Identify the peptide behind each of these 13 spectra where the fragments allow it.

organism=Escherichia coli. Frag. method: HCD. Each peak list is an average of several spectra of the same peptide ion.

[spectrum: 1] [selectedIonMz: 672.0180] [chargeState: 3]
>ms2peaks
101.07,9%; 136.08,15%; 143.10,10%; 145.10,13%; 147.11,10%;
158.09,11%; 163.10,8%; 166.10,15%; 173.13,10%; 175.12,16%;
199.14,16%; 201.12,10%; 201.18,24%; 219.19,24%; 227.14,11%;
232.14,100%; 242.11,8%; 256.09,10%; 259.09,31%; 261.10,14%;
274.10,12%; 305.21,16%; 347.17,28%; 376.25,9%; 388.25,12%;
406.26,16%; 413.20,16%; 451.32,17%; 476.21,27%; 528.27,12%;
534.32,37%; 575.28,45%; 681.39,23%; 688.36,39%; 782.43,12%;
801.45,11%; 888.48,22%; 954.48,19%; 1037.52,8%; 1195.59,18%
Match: (itraq8)-TQFTGDTASLLVEN(deam)GR [high]
Modifications: an iTRAQ 8-plex tag on the N-terminus and deamidation on N14 | Share of listed intensity explained: 66%
Identified fragments:
- y1 +R, 175.12
- y2 +G, 232.14
- y3 +N(deam), 347.17
- y4 +E, 476.21
- y5 +V, 575.28
- y6 +L, 688.36
- y7 +L, 801.45
- y8 +S, 888.48
- b1 +(itraq8)-T, 406.26
- b2 +Q, 534.32
- b3 +F, 681.39
- b4 +T, 782.43
- b6 +GD, 954.48
- y1-NH3, 158.09
- b7-H2O, 1037.52
- b9-H2O, 1195.59
- int. SL-CO, 173.13
- int. SL, 201.12
- int. TGD-H2O, 256.09
- int. TGD, 274.10
- imm(Q), 101.07
- whole tag, 305.21

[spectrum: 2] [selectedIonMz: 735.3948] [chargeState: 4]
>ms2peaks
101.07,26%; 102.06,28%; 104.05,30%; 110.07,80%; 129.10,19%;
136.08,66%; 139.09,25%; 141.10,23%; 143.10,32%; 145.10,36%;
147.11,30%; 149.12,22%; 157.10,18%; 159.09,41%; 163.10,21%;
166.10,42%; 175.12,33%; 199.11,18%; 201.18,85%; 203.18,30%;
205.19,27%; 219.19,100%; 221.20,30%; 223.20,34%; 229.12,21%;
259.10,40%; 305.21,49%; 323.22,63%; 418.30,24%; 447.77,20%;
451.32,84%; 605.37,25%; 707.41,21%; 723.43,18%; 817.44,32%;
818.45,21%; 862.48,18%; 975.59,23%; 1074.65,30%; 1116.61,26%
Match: (itraq8)-PLLHEVATGSLDEGVDALSYLAHAR [low]
Identified fragments:
- y1 +R, 175.12
- y7, 817.44
- y10 +DAL, 1116.61
- b5^2+, 447.77
- b14^2+, 862.48
- b6-H2O, 975.59
- imm(E), 102.06
- imm(H), 110.07
- imm(Y), 136.08
- whole tag, 305.21
- y7 isotope, 818.45

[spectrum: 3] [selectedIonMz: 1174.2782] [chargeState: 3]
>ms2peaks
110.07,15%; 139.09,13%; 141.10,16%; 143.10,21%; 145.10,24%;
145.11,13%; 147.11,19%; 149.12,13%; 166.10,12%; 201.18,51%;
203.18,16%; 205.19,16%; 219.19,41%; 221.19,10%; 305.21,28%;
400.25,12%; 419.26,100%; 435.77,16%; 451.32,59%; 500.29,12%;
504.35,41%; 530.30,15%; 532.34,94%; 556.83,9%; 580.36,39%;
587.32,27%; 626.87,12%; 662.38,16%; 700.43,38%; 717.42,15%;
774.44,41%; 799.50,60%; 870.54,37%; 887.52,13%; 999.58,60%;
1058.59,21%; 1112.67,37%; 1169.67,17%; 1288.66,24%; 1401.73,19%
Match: (itraq8)-NLPAVAELGTASGFDMELLDNGNLGHEK(itraq8) [high]
Modifications: an iTRAQ 8-plex tag on the N-terminus and an iTRAQ 8-plex tag on K28 | Share of listed intensity explained: 63%
Identified fragments:
- y1 +K(itraq8), 451.32
- y2 +E, 580.36
- y3 +H, 717.42
- y4 +G, 774.44
- y5 +L, 887.52
- y7 +GN, 1058.59
- b1 +(itraq8)-N, 419.26
- b2 +L, 532.34
- b4 +PA, 700.43
- b5 +V, 799.50
- b6 +A, 870.54
- b7 +E, 999.58
- b8 +L, 1112.67
- b9 +G, 1169.67
- a2, 504.35
- imm(H), 110.07
- whole tag, 305.21

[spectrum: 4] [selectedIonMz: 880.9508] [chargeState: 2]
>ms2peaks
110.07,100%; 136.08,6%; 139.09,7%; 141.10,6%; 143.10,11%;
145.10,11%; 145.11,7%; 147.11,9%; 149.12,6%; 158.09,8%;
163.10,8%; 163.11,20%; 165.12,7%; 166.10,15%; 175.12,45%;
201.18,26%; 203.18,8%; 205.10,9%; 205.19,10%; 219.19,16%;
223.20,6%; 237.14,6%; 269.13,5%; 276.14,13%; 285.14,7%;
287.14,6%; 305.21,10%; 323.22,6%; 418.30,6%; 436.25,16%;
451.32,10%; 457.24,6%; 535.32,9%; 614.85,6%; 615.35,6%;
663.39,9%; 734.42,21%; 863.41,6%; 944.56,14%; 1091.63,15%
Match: (itraq8)-MVQAPIFHVNADD [high]
Modifications: an iTRAQ 8-plex tag on the N-terminus | Share of listed intensity explained: 40%
Identified fragments:
- b1 +(itraq8)-M, 436.25
- b2 +V, 535.32
- b3 +Q, 663.39
- b4 +A, 734.42
- b6 +PI, 944.56
- b7 +F, 1091.63
- b8^2+ +H, 614.85
- imm(H), 110.07
- whole tag, 305.21
- b8^2+ isotope, 615.35

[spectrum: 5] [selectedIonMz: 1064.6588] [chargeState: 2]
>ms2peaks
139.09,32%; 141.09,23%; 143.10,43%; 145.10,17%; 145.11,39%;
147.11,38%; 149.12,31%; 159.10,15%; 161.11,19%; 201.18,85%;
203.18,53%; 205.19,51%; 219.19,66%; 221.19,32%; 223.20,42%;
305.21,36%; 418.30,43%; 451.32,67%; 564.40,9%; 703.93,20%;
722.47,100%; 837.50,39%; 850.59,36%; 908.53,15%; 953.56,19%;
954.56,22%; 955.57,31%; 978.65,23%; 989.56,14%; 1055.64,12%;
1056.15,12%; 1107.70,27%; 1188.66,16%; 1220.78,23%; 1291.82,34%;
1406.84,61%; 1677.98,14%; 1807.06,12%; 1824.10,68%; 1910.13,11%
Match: (itraq8)-LK(itraq8)QELAN(deam)GTLK(itraq8) [high]
Modifications: an iTRAQ 8-plex tag on the N-terminus, an iTRAQ 8-plex tag on K2, deamidation on N7 and an iTRAQ 8-plex tag on K11 | Share of listed intensity explained: 42%
Identified fragments:
- y1 +K(itraq8), 451.32
- y2 +L, 564.40
- y4 +GT, 722.47
- y5 +N(deam), 837.50
- y6 +A, 908.53
- b1 +(itraq8)-L, 418.30
- b2 +K(itraq8), 850.59
- b3 +Q, 978.65
- b4 +E, 1107.70
- b5 +L, 1220.78
- b6 +A, 1291.82
- b7 +N(deam), 1406.84
- b7^2+, 703.93
- b10 +GTL, 1677.98
- parent-H2O^2+, 1055.64
- parent-NH3^2+, 1056.15
- whole tag, 305.21

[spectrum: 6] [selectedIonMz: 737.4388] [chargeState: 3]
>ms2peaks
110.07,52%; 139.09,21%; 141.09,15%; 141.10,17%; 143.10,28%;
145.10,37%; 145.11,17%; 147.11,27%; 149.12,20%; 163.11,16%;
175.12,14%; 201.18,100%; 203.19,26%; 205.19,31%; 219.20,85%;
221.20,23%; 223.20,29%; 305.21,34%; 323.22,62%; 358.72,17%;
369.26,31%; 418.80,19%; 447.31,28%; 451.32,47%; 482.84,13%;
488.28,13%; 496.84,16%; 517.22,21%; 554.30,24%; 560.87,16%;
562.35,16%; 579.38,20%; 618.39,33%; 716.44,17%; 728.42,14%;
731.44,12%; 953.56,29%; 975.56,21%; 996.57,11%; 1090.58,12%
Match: (itraq8)-K(itraq8)VGVQN(deam)GTTHQK(itraq8) [high]
Modifications: an iTRAQ 8-plex tag on the N-terminus, an iTRAQ 8-plex tag on K1, deamidation on N6 and an iTRAQ 8-plex tag on K12 | Share of listed intensity explained: 37%
Identified fragments:
- y1 +K(itraq8), 451.32
- y2 +Q, 579.38
- y3 +H, 716.44
- y3^2+, 358.72
- y6 +GTT, 975.56
- y6^2+, 488.28
- y7 +N(deam), 1090.58
- b1^2+ +(itraq8)-K(itraq8), 369.26
- b2^2+ +V, 418.80
- b3^2+ +G, 447.31
- b4^2+ +V, 496.84
- b5^2+ +Q, 560.87
- b6^2+ +N(deam), 618.39
- y2-NH3, 562.35
- parent-H2O^3+, 731.44
- imm(H), 110.07
- whole tag, 305.21

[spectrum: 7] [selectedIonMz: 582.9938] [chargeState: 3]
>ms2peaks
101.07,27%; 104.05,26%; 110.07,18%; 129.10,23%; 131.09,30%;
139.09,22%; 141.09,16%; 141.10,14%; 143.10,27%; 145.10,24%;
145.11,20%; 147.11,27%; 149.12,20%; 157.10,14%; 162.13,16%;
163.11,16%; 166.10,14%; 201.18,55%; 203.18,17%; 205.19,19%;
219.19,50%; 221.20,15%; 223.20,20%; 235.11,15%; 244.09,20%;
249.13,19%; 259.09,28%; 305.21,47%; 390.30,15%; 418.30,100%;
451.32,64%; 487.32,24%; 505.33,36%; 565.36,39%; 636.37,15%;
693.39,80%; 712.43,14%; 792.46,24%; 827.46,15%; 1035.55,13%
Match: (itraq8)-LSMGVQDFNK(itraq8) [high]
Modifications: an iTRAQ 8-plex tag on the N-terminus and an iTRAQ 8-plex tag on K10 | Share of listed intensity explained: 54%
Identified fragments:
- y1 +K(itraq8), 451.32
- y2 +N, 565.36
- y3 +F, 712.43
- y4 +D, 827.46
- b1 +(itraq8)-L, 418.30
- b2 +S, 505.33
- b3 +M, 636.37
- b4 +G, 693.39
- b5 +V, 792.46
- b7 +QD, 1035.55
- b2-H2O, 487.32
- a1, 390.30
- int. GV-CO, 129.10
- int. GV, 157.10
- int. QD, 244.09
- imm(Q), 101.07
- imm(M), 104.05
- whole tag, 305.21

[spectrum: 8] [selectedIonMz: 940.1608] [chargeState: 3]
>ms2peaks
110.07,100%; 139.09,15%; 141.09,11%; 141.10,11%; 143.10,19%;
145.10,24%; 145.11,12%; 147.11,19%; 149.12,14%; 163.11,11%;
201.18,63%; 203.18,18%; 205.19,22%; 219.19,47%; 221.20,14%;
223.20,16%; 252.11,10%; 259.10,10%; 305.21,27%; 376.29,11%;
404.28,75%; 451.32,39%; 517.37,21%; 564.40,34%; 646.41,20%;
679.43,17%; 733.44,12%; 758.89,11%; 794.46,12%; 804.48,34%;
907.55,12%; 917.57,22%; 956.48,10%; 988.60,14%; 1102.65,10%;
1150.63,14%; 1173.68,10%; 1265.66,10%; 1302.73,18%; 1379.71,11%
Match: (itraq8)-VLESAIANAEHNDGADIDDLK(itraq8) [high]
Modifications: an iTRAQ 8-plex tag on the N-terminus and an iTRAQ 8-plex tag on K21 | Share of listed intensity explained: 63%
Identified fragments:
- y1 +K(itraq8), 451.32
- y2 +L, 564.40
- y3 +D, 679.43
- y4 +D, 794.46
- y5 +I, 907.55
- y8 +GAD, 1150.63
- y9 +D, 1265.66
- y10 +N, 1379.71
- y11^2+ +H, 758.89
- b1 +(itraq8)-V, 404.28
- b2 +L, 517.37
- b3 +E, 646.41
- b4 +S, 733.44
- b5 +A, 804.48
- b6 +I, 917.57
- b7 +A, 988.60
- b8 +N, 1102.65
- b9 +A, 1173.68
- b10 +E, 1302.73
- b16^2+, 956.48
- a1, 376.29
- int. HN, 252.11
- imm(H), 110.07
- whole tag, 305.21

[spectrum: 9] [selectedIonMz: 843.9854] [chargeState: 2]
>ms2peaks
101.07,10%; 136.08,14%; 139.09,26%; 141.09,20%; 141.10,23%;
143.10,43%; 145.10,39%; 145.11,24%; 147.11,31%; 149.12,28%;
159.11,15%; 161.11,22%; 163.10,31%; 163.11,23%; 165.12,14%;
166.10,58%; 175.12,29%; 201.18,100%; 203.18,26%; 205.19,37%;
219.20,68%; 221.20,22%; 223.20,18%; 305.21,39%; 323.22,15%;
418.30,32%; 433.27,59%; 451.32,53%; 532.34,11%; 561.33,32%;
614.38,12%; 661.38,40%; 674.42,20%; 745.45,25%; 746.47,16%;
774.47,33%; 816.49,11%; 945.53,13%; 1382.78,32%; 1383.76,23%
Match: (itraq8)-QQLAAEQYK(itraq8) [high]
Modifications: an iTRAQ 8-plex tag on the N-terminus and an iTRAQ 8-plex tag on K9 | Share of listed intensity explained: 26%
Identified fragments:
- y1 +K(itraq8), 451.32
- y2 +Y, 614.38
- b1 +(itraq8)-Q, 433.27
- b2 +Q, 561.33
- b3 +L, 674.42
- b4 +A, 745.45
- b5 +A, 816.49
- b6 +E, 945.53
- imm(Q), 101.07
- imm(Y), 136.08
- whole tag, 305.21
- b4 isotope, 746.47

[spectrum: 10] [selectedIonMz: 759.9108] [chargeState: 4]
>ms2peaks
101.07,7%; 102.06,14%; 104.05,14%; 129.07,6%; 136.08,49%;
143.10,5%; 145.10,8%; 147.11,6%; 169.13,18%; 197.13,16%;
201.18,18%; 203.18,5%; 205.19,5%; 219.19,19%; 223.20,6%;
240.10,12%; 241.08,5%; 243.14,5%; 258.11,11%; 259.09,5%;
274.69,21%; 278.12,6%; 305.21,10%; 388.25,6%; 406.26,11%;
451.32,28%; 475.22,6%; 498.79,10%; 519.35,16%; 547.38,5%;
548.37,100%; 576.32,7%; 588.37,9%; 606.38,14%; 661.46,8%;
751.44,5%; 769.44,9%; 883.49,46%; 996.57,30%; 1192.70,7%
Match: (itraq8)-TISYNLPVYN(deam)AFGMIEQEIPK(itraq8) [high]
Modifications: an iTRAQ 8-plex tag on the N-terminus, deamidation on N10 and an iTRAQ 8-plex tag on K21 | Share of listed intensity explained: 80%
Identified fragments:
- y1 +K(itraq8), 451.32
- y2 +P, 548.37
- y2^2+, 274.69
- y3 +I, 661.46
- b1 +(itraq8)-T, 406.26
- b2 +I, 519.35
- b3 +S, 606.38
- b4 +Y, 769.44
- b5 +N, 883.49
- b6 +L, 996.57
- b8 +PV, 1192.70
- b3-H2O, 588.37
- b4-H2O, 751.44
- int. PV-CO, 169.13
- int. PV, 197.13
- int. EQ-H2O, 240.10
- int. IE, 243.14
- int. EQ, 258.11
- int. YN, 278.12
- int. PVYN(deam), 475.22
- imm(Q), 101.07
- imm(E), 102.06
- imm(M), 104.05
- imm(Y), 136.08
- whole tag, 305.21

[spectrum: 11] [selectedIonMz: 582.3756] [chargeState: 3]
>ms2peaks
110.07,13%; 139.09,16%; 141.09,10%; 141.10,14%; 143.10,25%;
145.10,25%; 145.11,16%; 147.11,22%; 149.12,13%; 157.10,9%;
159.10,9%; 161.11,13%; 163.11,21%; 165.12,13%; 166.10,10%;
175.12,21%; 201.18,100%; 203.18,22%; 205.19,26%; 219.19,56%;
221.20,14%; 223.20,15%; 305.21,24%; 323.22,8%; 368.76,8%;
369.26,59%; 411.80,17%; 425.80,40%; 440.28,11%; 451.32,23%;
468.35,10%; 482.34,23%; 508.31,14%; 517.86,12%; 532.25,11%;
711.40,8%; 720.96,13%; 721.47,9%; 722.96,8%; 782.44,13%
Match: (itraq8)-K(itraq8)LLAEMK(itraq8) [high]
Modifications: an iTRAQ 8-plex tag on the N-terminus, an iTRAQ 8-plex tag on K1 and an iTRAQ 8-plex tag on K7 | Share of listed intensity explained: 25%
Identified fragments:
- y1 +K(itraq8), 451.32
- y3 +EM, 711.40
- y4 +A, 782.44
- b1^2+ +(itraq8)-K(itraq8), 369.26
- b2^2+ +L, 425.80
- b3^2+ +L, 482.34
- b4^2+ +A, 517.86
- whole tag, 305.21

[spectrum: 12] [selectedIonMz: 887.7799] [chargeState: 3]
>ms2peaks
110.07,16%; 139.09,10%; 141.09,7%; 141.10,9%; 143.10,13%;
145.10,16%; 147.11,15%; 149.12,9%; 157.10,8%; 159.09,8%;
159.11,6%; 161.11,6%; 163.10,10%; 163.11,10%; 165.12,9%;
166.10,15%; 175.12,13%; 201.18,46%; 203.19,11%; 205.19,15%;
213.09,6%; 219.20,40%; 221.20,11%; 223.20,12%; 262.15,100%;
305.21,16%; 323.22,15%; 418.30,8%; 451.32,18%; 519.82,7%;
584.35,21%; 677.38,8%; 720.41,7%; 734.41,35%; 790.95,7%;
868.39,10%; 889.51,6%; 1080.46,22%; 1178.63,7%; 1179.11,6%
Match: (itraq8)-K(itraq8)TAEEWN(deam)IPDAEGYAN(deam)SR [fairly high]
Modifications: an iTRAQ 8-plex tag on the N-terminus, an iTRAQ 8-plex tag on K1, deamidation on N7 and deamidation on N16 | Share of listed intensity explained: 33%
Identified fragments:
- y1 +R, 175.12
- y2 +S, 262.15
- y8, 868.39
- y10 +PD, 1080.46
- b4^2+, 519.82
- b5^2+ +E, 584.35
- b6^2+ +W, 677.38
- imm(W), 159.09
- whole tag, 305.21

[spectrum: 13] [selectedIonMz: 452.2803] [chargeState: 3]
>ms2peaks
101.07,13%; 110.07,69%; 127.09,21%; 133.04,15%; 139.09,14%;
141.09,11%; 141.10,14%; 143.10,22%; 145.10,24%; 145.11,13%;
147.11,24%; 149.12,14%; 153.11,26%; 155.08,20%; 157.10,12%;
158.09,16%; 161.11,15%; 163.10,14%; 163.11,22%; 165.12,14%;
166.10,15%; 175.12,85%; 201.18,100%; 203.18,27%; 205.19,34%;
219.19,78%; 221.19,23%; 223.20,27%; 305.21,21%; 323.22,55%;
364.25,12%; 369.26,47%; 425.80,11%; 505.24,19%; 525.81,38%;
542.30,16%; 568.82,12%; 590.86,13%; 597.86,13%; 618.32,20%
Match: (itraq8)-K(itraq8)LSAGDR [high]
Modifications: an iTRAQ 8-plex tag on the N-terminus and an iTRAQ 8-plex tag on K1 | Share of listed intensity explained: 22%
Identified fragments:
- y1 +R, 175.12
- y5, 505.24
- y6 +L, 618.32
- b1^2+ +(itraq8)-K(itraq8), 369.26
- b2^2+ +L, 425.80
- b6^2+, 590.86
- y1-NH3, 158.09
- whole tag, 305.21